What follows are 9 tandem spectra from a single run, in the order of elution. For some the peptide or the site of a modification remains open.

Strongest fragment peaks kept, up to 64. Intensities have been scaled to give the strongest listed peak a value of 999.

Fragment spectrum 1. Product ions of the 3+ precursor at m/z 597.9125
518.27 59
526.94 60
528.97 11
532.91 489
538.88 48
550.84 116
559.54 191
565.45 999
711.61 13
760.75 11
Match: GPREES[+79.9663]TS[+79.9663]C[+57.0215]TRVPR
ID confidence: very low
Lower-ranked matches: GPREESTS[+79.9663]C[+57.0215]T[+79.9663]RVPR, very low; GPREES[+79.9663]TSC[+57.0215]T[+79.9663]RVPR, very low; GPREES[+79.9663]T[+79.9663]SC[+57.0215]TRVPR, very low
The fragments leave the site open.
Identified fragments, taking the likeliest candidate:
518.27 59 unknown
526.94 60 unknown
528.97 11 unknown
532.91 489 unknown
538.88 48 unknown
550.84 116 unknown
559.54 191 unknown
565.45 999 p-H3PO4+++
711.61 13 unknown
760.75 11 unknown

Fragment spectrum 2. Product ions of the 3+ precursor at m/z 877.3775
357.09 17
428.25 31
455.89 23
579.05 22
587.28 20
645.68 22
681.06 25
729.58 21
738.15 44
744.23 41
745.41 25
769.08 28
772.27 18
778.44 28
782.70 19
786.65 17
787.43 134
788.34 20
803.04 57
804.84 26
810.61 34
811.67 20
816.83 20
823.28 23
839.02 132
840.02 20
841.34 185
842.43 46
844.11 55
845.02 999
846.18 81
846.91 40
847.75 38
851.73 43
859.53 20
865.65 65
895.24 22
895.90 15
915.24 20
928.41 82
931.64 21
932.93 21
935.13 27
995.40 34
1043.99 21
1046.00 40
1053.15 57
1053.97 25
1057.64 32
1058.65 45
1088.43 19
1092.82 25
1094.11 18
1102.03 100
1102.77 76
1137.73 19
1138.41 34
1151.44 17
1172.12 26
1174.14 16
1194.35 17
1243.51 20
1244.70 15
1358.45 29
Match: LSKSGS[+79.9663]EDEMKDADESPGSGDAPLK
ID confidence: low
Lower-ranked matches: LSKS[+79.9663]GSEDEMKDADESPGSGDAPLK, low; LS[+79.9663]KSGSEDEMKDADESPGSGDAPLK, very low
The fragments leave the site open.
From protein: Calmegin (Clgn, P52194)
Position in protein: 577-601
Identified fragments, taking the likeliest candidate:
357.09 17 unknown
428.25 31 y4
455.89 23 unknown
579.05 22 unknown
587.28 20 unknown
645.68 22 unknown
681.06 25 b13-H3PO4++
729.58 21 unknown
738.15 44 b14-H3PO4++
744.23 41 unknown
745.41 25 unknown
769.08 28 unknown
772.27 18 unknown
778.44 28 unknown
782.70 19 unknown
786.65 17 unknown
787.43 134 b14++
788.34 20 unknown
803.04 57 b15-H3PO4++
804.84 26 unknown
810.61 34 unknown
811.67 20 unknown
816.83 20 unknown
823.28 23 unknown
839.02 132 unknown
840.02 20 unknown
841.34 185 y9
842.43 46 y9 isotope
844.11 55 unknown
845.02 999 p-H3PO4+++
846.18 81 unknown
846.91 40 unknown
847.75 38 unknown
851.73 43 b15++
859.53 20 unknown
865.65 65 unknown
895.24 22 unknown
895.90 15 unknown
915.24 20 unknown
928.41 82 y10
931.64 21 y18++
932.93 21 unknown
935.13 27 unknown
995.40 34 unknown
1043.99 21 unknown
1046.00 40 unknown
1053.15 57 b21-H3PO4++
1053.97 25 unknown
1057.64 32 y11
1058.65 45 unknown
1088.43 19 unknown
1092.82 25 unknown
1094.11 18 unknown
1102.03 100 b21++
1102.77 76 unknown
1137.73 19 unknown
1138.41 34 unknown
1151.44 17 unknown
1172.12 26 unknown
1174.14 16 unknown
1194.35 17 unknown
1243.51 20 y13
1244.70 15 y13 isotope
1358.45 29 y14

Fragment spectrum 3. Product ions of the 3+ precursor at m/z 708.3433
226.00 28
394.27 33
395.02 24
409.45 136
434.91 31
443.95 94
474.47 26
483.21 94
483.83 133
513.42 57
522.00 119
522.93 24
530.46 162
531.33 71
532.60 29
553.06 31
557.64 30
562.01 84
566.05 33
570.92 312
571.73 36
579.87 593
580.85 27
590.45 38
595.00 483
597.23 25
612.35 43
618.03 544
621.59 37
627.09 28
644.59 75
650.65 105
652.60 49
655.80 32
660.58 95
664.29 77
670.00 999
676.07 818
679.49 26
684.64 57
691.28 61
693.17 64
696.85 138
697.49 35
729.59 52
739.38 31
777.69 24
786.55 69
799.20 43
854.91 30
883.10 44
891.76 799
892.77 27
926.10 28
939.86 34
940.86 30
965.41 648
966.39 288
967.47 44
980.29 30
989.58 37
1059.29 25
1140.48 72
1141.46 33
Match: SSS[+79.9663]PLNHQKVPETQVYTK
ID confidence: moderate
Lower-ranked matches: S[+79.9663]SSPLNHQKVPETQVYTK, very low; SS[+79.9663]SPLNHQKVPETQVYTK, very low
The fragments leave the site open.
From protein: RNA-binding protein 44 (Rbm44, Q3V089)
Position in protein: 289-306
Identified fragments, taking the likeliest candidate:
226.00 28 unknown
394.27 33 unknown
395.02 24 unknown
409.45 136 unknown
434.91 31 unknown
443.95 94 unknown
474.47 26 unknown
483.21 94 y8++
483.83 133 unknown
513.42 57 unknown
522.00 119 unknown
522.93 24 unknown
530.46 162 b9++
531.33 71 unknown
532.60 29 unknown
553.06 31 unknown
557.64 30 unknown
562.01 84 unknown
566.05 33 unknown
570.92 312 b10-H2O++
571.73 36 unknown
579.87 593 b10++
580.85 27 unknown
590.45 38 unknown
595.00 483 y15+++
597.23 25 unknown
612.35 43 unknown
618.03 544 y16-H3PO4+++
621.59 37 unknown
627.09 28 unknown
644.59 75 unknown
650.65 105 y16+++
652.60 49 unknown
655.80 32 unknown
660.58 95 y11++
664.29 77 unknown
670.00 999 unknown
676.07 818 p-H3PO4+++
679.49 26 unknown
684.64 57 unknown
691.28 61 unknown
693.17 64 unknown
696.85 138 unknown
697.49 35 unknown
729.59 52 y12++
739.38 31 y6
777.69 24 unknown
786.55 69 y13++
799.20 43 unknown
854.91 30 unknown
883.10 44 unknown
891.76 799 y15++
892.77 27 unknown
926.10 28 y16-H3PO4++
939.86 34 unknown
940.86 30 unknown
965.41 648 y8
966.39 288 y8 isotope
967.47 44 unknown
980.29 30 unknown
989.58 37 unknown
1059.29 25 unknown
1140.48 72 unknown
1141.46 33 unknown

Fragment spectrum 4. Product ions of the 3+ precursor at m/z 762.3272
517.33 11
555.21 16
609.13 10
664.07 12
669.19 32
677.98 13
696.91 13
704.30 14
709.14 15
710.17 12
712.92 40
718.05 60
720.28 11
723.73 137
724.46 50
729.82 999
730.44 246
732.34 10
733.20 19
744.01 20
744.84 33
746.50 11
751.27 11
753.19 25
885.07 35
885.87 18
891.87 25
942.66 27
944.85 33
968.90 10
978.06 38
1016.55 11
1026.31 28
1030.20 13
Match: S[+79.9663]SFDGSSLLSDKNDC[+57.0215]KTESK
ID confidence: low
Lower-ranked matches: SS[+79.9663]FDGSSLLSDKNDC[+57.0215]KTESK, very low
The fragments leave the site open.
From protein: GRAM domain-containing protein 2B (Gramd2b, Q6PEM6)
Position in protein: 84-103
Identified fragments, taking the likeliest candidate:
517.33 11 unknown
555.21 16 unknown
609.13 10 unknown
664.07 12 unknown
669.19 32 unknown
677.98 13 unknown
696.91 13 unknown
704.30 14 unknown
709.14 15 unknown
710.17 12 unknown
712.92 40 y12++
718.05 60 unknown
720.28 11 unknown
723.73 137 unknown
724.46 50 unknown
729.82 999 p-H3PO4+++
730.44 246 unknown
732.34 10 unknown
733.20 19 unknown
744.01 20 unknown
744.84 33 unknown
746.50 11 unknown
751.27 11 unknown
753.19 25 unknown
885.07 35 y16++
885.87 18 unknown
891.87 25 unknown
942.66 27 y17++
944.85 33 unknown
968.90 10 unknown
978.06 38 unknown
1016.55 11 unknown
1026.31 28 b18++
1030.20 13 unknown

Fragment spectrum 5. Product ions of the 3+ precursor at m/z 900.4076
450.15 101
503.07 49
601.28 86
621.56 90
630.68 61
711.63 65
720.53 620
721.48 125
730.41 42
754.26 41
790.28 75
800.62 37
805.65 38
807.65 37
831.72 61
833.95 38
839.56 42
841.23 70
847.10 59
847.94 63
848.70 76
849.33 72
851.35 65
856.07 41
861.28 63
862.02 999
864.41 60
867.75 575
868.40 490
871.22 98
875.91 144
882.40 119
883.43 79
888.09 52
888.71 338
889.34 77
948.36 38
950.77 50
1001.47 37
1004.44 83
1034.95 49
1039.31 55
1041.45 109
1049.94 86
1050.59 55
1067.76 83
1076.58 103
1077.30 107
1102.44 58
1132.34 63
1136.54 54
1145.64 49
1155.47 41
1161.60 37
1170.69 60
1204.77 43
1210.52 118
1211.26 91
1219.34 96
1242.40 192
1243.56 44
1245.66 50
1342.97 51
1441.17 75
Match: SRSHPC[+57.0215]TPVGT[+79.9663]PPLQNC[+57.0215]EPIESR
ID confidence: very low
Lower-ranked matches: SRS[+79.9663]HPC[+57.0215]TPVGTPPLQNC[+57.0215]EPIESR, very low; S[+79.9663]RSHPC[+57.0215]TPVGTPPLQNC[+57.0215]EPIESR, very low; SRSHPC[+57.0215]T[+79.9663]PVGTPPLQNC[+57.0215]EPIESR, very low
The fragments leave the site open.
From protein: EF-hand calcium-binding domain-containing protein 6 (Efcab6, Q6P1E8)
Position in protein: 1309-1331
Identified fragments, taking the likeliest candidate:
450.15 101 b4-H2O
503.07 49 unknown
601.28 86 y5
621.56 90 unknown
630.68 61 unknown
711.63 65 unknown
720.53 620 y12++
721.48 125 unknown
730.41 42 y6
754.26 41 unknown
790.28 75 unknown
800.62 37 unknown
805.65 38 unknown
807.65 37 unknown
831.72 61 unknown
833.95 38 unknown
839.56 42 unknown
841.23 70 unknown
847.10 59 unknown
847.94 63 unknown
848.70 76 unknown
849.33 72 unknown
851.35 65 unknown
856.07 41 unknown
861.28 63 unknown
862.02 999 unknown
864.41 60 unknown
867.75 575 p-H3PO4+++
868.40 490 unknown
871.22 98 unknown
875.91 144 unknown
882.40 119 unknown
883.43 79 unknown
888.09 52 unknown
888.71 338 y15++ or y16-H3PO4++
889.34 77 unknown
948.36 38 unknown
950.77 50 unknown
1001.47 37 unknown
1004.44 83 y8
1034.95 49 unknown
1039.31 55 unknown
1041.45 109 unknown
1049.94 86 b18++ or b19-H3PO4++
1050.59 55 unknown
1067.76 83 y19-H3PO4++ or y18++
1076.58 103 unknown
1077.30 107 unknown
1102.44 58 unknown
1132.34 63 unknown
1136.54 54 unknown
1145.64 49 unknown
1155.47 41 unknown
1161.60 37 unknown
1170.69 60 b21-H3PO4++
1204.77 43 unknown
1210.52 118 b21-H2O++
1211.26 91 unknown
1219.34 96 b21++ or y21-H2O++
1242.40 192 b11-H2O
1243.56 44 b11-H2O isotope
1245.66 50 y10
1342.97 51 unknown
1441.17 75 unknown

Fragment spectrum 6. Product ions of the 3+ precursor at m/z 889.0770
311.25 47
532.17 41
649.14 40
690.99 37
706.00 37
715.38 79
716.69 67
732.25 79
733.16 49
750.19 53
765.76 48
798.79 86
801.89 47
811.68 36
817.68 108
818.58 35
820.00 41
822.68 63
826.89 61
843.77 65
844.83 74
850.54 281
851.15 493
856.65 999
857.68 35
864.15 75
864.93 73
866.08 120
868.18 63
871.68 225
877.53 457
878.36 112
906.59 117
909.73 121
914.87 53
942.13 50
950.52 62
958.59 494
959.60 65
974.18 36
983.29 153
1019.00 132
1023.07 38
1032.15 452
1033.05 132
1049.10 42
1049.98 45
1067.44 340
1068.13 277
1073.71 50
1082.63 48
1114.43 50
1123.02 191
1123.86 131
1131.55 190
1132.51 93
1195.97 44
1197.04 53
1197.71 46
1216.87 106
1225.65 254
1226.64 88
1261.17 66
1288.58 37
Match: TNGMQAFSQGLNEQQQHQS[+79.9663]PVKK
ID confidence: very high
Lower-ranked matches: n/a
Mass error: -0.9 ppm
From protein: Predicted gene 11837 (Gm11837, A0A9L6KDP1)
Position in protein: 52-74
Identified fragments:
311.25 47 unknown
532.17 41 b5
649.14 40 unknown
690.99 37 unknown
706.00 37 unknown
715.38 79 unknown
716.69 67 unknown
732.25 79 unknown
733.16 49 unknown
750.19 53 b7
765.76 48 unknown
798.79 86 y20+++
801.89 47 y14-H3PO4++
811.68 36 unknown
817.68 108 y21+++ or b15++
818.58 35 unknown
820.00 41 unknown
822.68 63 unknown
826.89 61 unknown
843.77 65 unknown
844.83 74 unknown
850.54 281 unknown
851.15 493 y14++
856.65 999 p-H3PO4+++
857.68 35 unknown
864.15 75 unknown
864.93 73 unknown
866.08 120 y15-H3PO4++
868.18 63 unknown
871.68 225 unknown
877.53 457 unknown
878.36 112 unknown
906.59 117 unknown
909.73 121 y16-H3PO4++
914.87 53 y15++
942.13 50 unknown
950.52 62 b17++
958.59 494 y16++
959.60 65 unknown
974.18 36 unknown
983.29 153 y17-H3PO4++
1019.00 132 y18-H3PO4++
1023.07 38 unknown
1032.15 452 y17++
1033.05 132 unknown
1049.10 42 b19-H3PO4++
1049.98 45 unknown
1067.44 340 y18++
1068.13 277 unknown
1073.71 50 unknown
1082.63 48 y19-H3PO4++
1114.43 50 unknown
1123.02 191 y19-NH3++ or y19-H2O++
1123.86 131 unknown
1131.55 190 y19++
1132.51 93 unknown
1195.97 44 b21++
1197.04 53 y20++
1197.71 46 unknown
1216.87 106 y21-H2O++ or y21-NH3++
1225.65 254 y21++
1226.64 88 unknown
1261.17 66 unknown
1288.58 37 unknown

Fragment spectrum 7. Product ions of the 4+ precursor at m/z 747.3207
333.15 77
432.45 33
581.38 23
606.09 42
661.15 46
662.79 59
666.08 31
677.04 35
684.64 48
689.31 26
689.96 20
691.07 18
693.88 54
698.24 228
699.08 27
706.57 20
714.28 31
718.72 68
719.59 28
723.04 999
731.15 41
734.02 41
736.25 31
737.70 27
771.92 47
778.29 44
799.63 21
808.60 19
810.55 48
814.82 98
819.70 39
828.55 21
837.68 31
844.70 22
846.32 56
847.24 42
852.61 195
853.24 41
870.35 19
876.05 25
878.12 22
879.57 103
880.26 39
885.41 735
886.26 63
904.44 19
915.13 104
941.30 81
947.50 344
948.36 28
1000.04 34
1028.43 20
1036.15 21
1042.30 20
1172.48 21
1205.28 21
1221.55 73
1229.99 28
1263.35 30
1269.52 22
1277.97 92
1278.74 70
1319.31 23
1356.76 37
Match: HIVNGAKPNTESEEIS[+79.9663]S[+79.9663]EDDELVGEK
ID confidence: high
Lower-ranked matches: n/a
Mass error: +0.2 ppm
From protein: Protein AATF (Aatf, Q9JKX4)
Position in protein: 272-297
Identified fragments:
333.15 77 y3
432.45 33 unknown
581.38 23 unknown
606.09 42 unknown
661.15 46 unknown
662.79 59 unknown
666.08 31 unknown
677.04 35 unknown
684.64 48 unknown
689.31 26 unknown
689.96 20 unknown
691.07 18 unknown
693.88 54 unknown
698.24 228 unknown
699.08 27 unknown
706.57 20 unknown
714.28 31 unknown
718.72 68 unknown
719.59 28 unknown
723.04 999 p-H3PO4++++
731.15 41 unknown
734.02 41 unknown
736.25 31 unknown
737.70 27 unknown
771.92 47 unknown
778.29 44 unknown
799.63 21 unknown
808.60 19 unknown
810.55 48 b15++
814.82 98 b21+++
819.70 39 unknown
828.55 21 unknown
837.68 31 unknown
844.70 22 unknown
846.32 56 unknown
847.24 42 unknown
852.61 195 b22+++
853.24 41 unknown
870.35 19 unknown
876.05 25 unknown
878.12 22 unknown
879.57 103 b23-H2O+++ or y23+++
880.26 39 unknown
885.41 735 unknown
886.26 63 unknown
904.44 19 y8
915.13 104 b25-H3PO4+++
941.30 81 unknown
947.50 344 b25+++
948.36 28 unknown
1000.04 34 unknown
1028.43 20 unknown
1036.15 21 unknown
1042.30 20 unknown
1172.48 21 b21-H3PO4++
1205.28 21 unknown
1221.55 73 b21++
1229.99 28 unknown
1263.35 30 unknown
1269.52 22 y11-H3PO4
1277.97 92 b22++
1278.74 70 unknown
1319.31 23 unknown
1356.76 37 unknown

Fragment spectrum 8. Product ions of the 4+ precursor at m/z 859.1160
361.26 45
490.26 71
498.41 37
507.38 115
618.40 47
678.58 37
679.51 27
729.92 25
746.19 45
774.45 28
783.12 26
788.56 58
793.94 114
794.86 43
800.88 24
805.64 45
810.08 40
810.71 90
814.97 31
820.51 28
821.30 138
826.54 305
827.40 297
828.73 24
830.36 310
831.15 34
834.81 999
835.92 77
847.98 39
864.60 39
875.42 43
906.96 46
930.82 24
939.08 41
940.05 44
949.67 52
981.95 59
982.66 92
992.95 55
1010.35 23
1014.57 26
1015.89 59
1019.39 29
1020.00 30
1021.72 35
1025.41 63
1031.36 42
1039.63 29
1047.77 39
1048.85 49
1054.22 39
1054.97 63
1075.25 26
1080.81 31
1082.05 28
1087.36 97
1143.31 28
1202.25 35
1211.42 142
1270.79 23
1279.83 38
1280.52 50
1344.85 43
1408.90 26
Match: KNTTKPETIPDMEDS[+79.9663]PPVSDS[+79.9663]EEQQESVR
ID confidence: low
Lower-ranked matches: KNTTKPETIPDMEDS[+79.9663]PPVS[+79.9663]DSEEQQESVR, very low
The fragments leave the site open.
Identified fragments, taking the likeliest candidate:
361.26 45 y3
490.26 71 y4
498.41 37 unknown
507.38 115 b9++
618.40 47 y5
678.58 37 unknown
679.51 27 unknown
729.92 25 unknown
746.19 45 unknown
774.45 28 unknown
783.12 26 unknown
788.56 58 unknown
793.94 114 unknown
794.86 43 unknown
800.88 24 b14++
805.64 45 unknown
810.08 40 unknown
810.71 90 b21+++
814.97 31 unknown
820.51 28 unknown
821.30 138 b22-H3PO4+++
826.54 305 unknown
827.40 297 unknown
828.73 24 unknown
830.36 310 unknown
831.15 34 unknown
834.81 999 p-H3PO4++++
835.92 77 unknown
847.98 39 unknown
864.60 39 unknown
875.42 43 y7
906.96 46 unknown
930.82 24 unknown
939.08 41 unknown
940.05 44 unknown
949.67 52 unknown
981.95 59 unknown
982.66 92 unknown
992.95 55 unknown
1010.35 23 unknown
1014.57 26 unknown
1015.89 59 unknown
1019.39 29 unknown
1020.00 30 unknown
1021.72 35 unknown
1025.41 63 unknown
1031.36 42 unknown
1039.63 29 y17++
1047.77 39 unknown
1048.85 49 unknown
1054.22 39 unknown
1054.97 63 unknown
1075.25 26 unknown
1080.81 31 unknown
1082.05 28 unknown
1087.36 97 b28+++
1143.31 28 unknown
1202.25 35 unknown
1211.42 142 y20++
1270.79 23 unknown
1279.83 38 unknown
1280.52 50 unknown
1344.85 43 unknown
1408.90 26 unknown

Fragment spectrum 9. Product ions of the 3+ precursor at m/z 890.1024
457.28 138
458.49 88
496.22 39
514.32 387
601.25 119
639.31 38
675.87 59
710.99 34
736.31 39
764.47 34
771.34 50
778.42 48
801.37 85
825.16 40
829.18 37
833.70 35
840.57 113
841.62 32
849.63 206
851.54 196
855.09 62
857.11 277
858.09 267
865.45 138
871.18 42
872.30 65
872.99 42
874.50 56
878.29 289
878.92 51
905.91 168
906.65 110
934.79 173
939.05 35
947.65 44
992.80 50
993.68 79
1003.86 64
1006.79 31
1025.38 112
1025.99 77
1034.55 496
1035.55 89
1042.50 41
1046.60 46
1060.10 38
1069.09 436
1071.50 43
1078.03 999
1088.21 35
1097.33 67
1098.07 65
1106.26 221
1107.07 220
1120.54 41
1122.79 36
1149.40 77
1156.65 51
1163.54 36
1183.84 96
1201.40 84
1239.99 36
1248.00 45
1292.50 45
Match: GSQHS[+79.9663]PTRPAAAATAAAALGSLSGPGGAR
ID confidence: high
Lower-ranked matches: GS[+79.9663]QHSPTRPAAAATAAAALGSLSGPGGAR, very low
The fragments leave the site open.
Mass error: -0.9 ppm
From protein: Glucocorticoid-induced transcript 1 protein (Glcci1, Q8K3I9)
Position in protein: 65-93
Identified fragments, taking the likeliest candidate:
457.28 138 y5
458.49 88 unknown
496.22 39 y6-H2O
514.32 387 y6
601.25 119 y7
639.31 38 unknown
675.87 59 unknown
710.99 34 unknown
736.31 39 unknown
764.47 34 unknown
771.34 50 unknown
778.42 48 b16++
801.37 85 y9
825.16 40 unknown
829.18 37 unknown
833.70 35 unknown
840.57 113 b18-H2O++ or y10-H2O
841.62 32 unknown
849.63 206 b18++
851.54 196 unknown
855.09 62 unknown
857.11 277 b19-H3PO4++
858.09 267 unknown
865.45 138 unknown
871.18 42 unknown
872.30 65 unknown
872.99 42 unknown
874.50 56 unknown
878.29 289 unknown
878.92 51 unknown
905.91 168 b19++
906.65 110 unknown
934.79 173 b20++
939.05 35 unknown
947.65 44 y22++
992.80 50 unknown
993.68 79 unknown
1003.86 64 unknown
1006.79 31 unknown
1025.38 112 b22-H2O++ or y12-NH3
1025.99 77 unknown
1034.55 496 b22++
1035.55 89 unknown
1042.50 41 y12
1046.60 46 y24++
1060.10 38 unknown
1069.09 436 b23-H2O++
1071.50 43 unknown
1078.03 999 b23++
1088.21 35 unknown
1097.33 67 unknown
1098.07 65 unknown
1106.26 221 b25-H3PO4++ or b24++
1107.07 220 unknown
1120.54 41 unknown
1122.79 36 unknown
1149.40 77 unknown
1156.65 51 unknown
1163.54 36 unknown
1183.84 96 b26++
1201.40 84 unknown
1239.99 36 unknown
1248.00 45 unknown
1292.50 45 unknown

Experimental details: The analysed material came from Mus musculus. Tissue protein extracts separated by SDS-PAGE (65 µg), gel slices digested in-gel with trypsin; phosphopeptides enriched by SCX fractionation and IMAC; LC-MS/MS on LTQ-Velos-Orbitrap. Recorded for this sample: run type: fraction series; material: testis; extract: phosphopeptides, SCX-IMAC enrichment; fraction: 12. Digestion of the proteins employed trypsin. MS2 fragmentation method: CID. Fragment masses are of low resolution, good to about 0.5 m/z.